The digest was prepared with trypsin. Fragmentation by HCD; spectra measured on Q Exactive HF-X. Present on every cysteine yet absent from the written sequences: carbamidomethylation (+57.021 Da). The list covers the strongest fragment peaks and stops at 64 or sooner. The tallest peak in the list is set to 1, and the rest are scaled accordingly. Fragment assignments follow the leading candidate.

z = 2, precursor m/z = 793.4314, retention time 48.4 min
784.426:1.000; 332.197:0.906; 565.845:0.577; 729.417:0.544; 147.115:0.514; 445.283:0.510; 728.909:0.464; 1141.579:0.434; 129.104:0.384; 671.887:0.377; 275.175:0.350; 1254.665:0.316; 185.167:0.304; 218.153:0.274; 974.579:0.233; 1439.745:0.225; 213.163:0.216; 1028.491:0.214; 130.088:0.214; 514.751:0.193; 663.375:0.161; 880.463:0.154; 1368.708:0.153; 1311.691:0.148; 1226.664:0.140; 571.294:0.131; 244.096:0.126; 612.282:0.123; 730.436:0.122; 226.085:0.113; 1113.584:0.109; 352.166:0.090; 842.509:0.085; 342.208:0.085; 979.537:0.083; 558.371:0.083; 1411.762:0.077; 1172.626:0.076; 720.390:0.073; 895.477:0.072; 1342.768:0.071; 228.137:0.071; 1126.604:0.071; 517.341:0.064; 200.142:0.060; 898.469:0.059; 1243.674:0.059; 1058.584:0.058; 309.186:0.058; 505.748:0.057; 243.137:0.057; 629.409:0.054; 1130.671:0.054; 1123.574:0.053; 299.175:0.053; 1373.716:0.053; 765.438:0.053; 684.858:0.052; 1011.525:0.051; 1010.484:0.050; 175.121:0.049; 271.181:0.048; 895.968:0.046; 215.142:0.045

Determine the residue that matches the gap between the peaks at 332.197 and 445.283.
The peaks are 113.086 apart, matching leucine or isoleucine (L/I) with residue mass 113.084.

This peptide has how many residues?
Peptide length = 15 residues.

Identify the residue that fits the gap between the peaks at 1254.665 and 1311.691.
Measured gap 57.026 versus residue mass 57.021: a match to glycine (G).

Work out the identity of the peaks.
y1 +K (147.115) | y2 +A (218.153) | y3 +G (275.175) | y4 +G (332.197) | y5 +I (445.283) | y6 +I (558.371) | y7 +A (629.409) | y10 +PFT (974.579) | y11^2 +R (565.845) | y13 +PD (1342.768) | y13^2 (671.887) | y14^2 +N (728.909) | b2 +EN (244.096) | b5 +PDR (612.282) | b9 (1028.491) | b9^2 (514.751) | b10 +I (1141.579) | b10^2 (571.294) | b11 +I (1254.665) | b12 +G (1311.691) | b13 +G (1368.708) | b13^2 (684.858) | b14 +A (1439.745) | y1-H2O (129.104) | y1-NH3 (130.088) | y2-H2O (200.142) | y13-NH3^2 (663.375) | y14-NH3^2 (720.390) | b2-H2O (226.085) | b9-H2O (1010.484) | b9-H2O^2 (505.748) | b10-H2O (1123.574) | a10 (1113.584) | a11 (1226.664) | prec-H2O^2 (784.426) | int IGG (228.137) | int IGGA (299.175) | y14^2 isotope (729.417)

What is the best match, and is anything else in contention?
ENPDRPFTAIIGGAK - firm, 99%

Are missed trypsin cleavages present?
The peptide contains none.